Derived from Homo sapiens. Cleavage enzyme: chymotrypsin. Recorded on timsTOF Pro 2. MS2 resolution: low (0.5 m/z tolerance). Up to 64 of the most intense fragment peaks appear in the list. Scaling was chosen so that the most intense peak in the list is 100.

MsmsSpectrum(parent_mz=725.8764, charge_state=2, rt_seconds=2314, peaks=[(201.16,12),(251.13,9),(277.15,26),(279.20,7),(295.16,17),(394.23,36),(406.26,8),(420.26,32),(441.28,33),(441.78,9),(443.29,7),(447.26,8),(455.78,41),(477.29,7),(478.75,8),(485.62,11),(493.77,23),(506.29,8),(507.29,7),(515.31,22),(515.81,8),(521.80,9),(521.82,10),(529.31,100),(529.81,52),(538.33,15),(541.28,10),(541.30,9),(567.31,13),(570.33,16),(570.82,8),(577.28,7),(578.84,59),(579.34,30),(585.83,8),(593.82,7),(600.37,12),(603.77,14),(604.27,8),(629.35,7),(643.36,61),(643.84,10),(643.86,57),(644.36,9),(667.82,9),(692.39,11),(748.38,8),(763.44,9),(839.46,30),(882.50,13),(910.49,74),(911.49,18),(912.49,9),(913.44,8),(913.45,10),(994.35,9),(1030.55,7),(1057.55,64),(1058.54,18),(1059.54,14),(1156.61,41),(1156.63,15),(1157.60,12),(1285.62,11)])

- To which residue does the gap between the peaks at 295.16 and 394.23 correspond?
  The gap equals 99.07 and corresponds to valine (V), which has a residue mass of 99.07.

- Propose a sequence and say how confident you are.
  VARNPPGFAFVEF, 99%

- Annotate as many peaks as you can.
  y2-H2O = 277.15 | y2 = 295.16 | y3 = 394.23 | b8^2 = 420.26 | b4 = 441.28 | b9^2 = 455.78 | b10^2 = 529.31 | b5 = 538.33 | y4 = 541.28 | b11^2 = 578.84 | b12^2 = 643.36 | b7 = 692.39 | b8 = 839.46 | a9 = 882.50 | b9 = 910.49 | b9+i = 911.49 | y8 = 913.45 | b10 = 1057.55 | b10+i = 1058.54 | b11 = 1156.61 | b12 = 1285.62

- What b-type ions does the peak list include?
  b4, b5, b7, b8, b9, b10, b11 and b12.

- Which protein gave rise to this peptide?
  Serine/arginine-rich splicing factor 3 (SRSF3, P84103), residues 41 to 53.

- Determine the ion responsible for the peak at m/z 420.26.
  Peak at m/z 420.26, assigned b8^2: the first 8 residues (VARNPPGF), charge 2+.

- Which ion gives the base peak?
  The signal at m/z 529.31 is annotated b10^2: the first 10 residues (VARNPPGFAF), charge 2+.